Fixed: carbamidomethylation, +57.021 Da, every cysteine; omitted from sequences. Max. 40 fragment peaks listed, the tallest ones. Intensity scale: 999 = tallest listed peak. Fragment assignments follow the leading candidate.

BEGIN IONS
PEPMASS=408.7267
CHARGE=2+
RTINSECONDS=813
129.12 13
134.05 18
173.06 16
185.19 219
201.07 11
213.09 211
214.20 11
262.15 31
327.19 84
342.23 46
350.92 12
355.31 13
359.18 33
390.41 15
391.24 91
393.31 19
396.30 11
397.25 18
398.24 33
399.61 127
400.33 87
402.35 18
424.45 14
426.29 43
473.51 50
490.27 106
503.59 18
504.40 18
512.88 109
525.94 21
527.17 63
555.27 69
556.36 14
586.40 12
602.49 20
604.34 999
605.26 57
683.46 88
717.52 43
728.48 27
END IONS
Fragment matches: 604.34 (y5) | 185.19 (a2) | 213.09 (b2) | 399.61 (prec-H2O^2) | 490.27 (y4) | 391.24 (y3) | 683.46 (b6) | 327.19 (b3) | 555.27 (b5) | 605.26 (y5 M+1) | 342.23 (b6^2) | 717.52 (y6) | 426.29 (b4) | 359.18 (y6^2) | 398.24 (a4) | 262.15 (y2) | 556.36 (b5 M+1)
Proposed peptide: VINVEKD (confidence 0.99)
Elemental formula: C35H61N9O13; Precursor mass error: -0.0 ppm; Intensity explained: 79%; Bonds covered: 6 of 6; From protein: Uncharacterized protein YabR (yabR, P37560); Species: Bacillus subtilis; Neutral mass: 815.439 Da; Stretches of unproven order: none

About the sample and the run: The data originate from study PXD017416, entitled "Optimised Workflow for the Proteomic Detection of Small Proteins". Source organism: Bacillus subtilis subsp. subtilis str. 168. Sample conditions: strain: 168 trp+; material: cells (intracellular proteins); extract: Arg-C digest; method: LTQ Orbitrap Elite, CID. The fragments were produced by CID. Expect fragment mass errors of up to 0.5 m/z.